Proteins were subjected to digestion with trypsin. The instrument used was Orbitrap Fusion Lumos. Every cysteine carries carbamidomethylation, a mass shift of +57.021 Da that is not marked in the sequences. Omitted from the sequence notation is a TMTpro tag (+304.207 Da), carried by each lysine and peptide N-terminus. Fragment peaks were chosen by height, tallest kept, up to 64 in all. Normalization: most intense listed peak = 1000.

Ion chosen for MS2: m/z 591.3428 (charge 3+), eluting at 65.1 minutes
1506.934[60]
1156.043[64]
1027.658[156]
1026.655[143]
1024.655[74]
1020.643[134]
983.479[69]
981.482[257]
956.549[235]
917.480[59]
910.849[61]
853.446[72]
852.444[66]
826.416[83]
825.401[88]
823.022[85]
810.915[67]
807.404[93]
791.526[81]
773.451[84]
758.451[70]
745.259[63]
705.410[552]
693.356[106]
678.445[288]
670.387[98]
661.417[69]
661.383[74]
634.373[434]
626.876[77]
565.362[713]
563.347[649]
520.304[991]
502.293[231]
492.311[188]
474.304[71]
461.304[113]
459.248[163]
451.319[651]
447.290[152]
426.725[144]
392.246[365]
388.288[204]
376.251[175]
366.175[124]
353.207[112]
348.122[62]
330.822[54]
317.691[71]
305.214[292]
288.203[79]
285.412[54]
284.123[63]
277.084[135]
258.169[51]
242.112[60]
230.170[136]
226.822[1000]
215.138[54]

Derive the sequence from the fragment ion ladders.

Charge 3+ and m/z 591.3428 put the neutral mass of the precursor at 1771.007 Da.

Start at 19.018 (water plus a proton) and follow the y series from the C-terminus:
y1 451.319: +432.301 = K(+304.21)
y2 565.362: +114.043 = N
y3 678.445: +113.083 = L/I
y4 791.526: +113.081 = L/I
Subtract the last y ion from the whole peptide (MH+): 980.49 = a gap (residues unknown)

b ladder (N-terminus first), start = proton (1.007):
b1 392.246: +391.239 = S with the terminal +304.21
b3 634.373: +242.127 = a gap that fits E + L/I (order open)
b4 705.410: +71.037 = A
b5 852.444: +147.034 = M(+15.99)
b6 981.482: +129.038 = E

What the steps support is S<242.127>AM[+15.9949]ELLNK; they leave the rest open. L is written for L/I.

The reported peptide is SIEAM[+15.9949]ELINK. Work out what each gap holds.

- IE: calculated 242.127, observed 242.127
The peptide's calculated mass is 1771.005 Da.

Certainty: 99%
Ion assignments: 451.319 [y1], 565.362 [y2], 678.445 [y3], 791.526 [y4], 392.246 [b1], 634.373 [b3], 705.410 [b4], 852.444 [b5], 981.482 [b6], 661.417 [y3-NH3], 348.122 [internal-EAM[+15.9949]], 305.214 [tag ion], 853.446 [b5 isotope]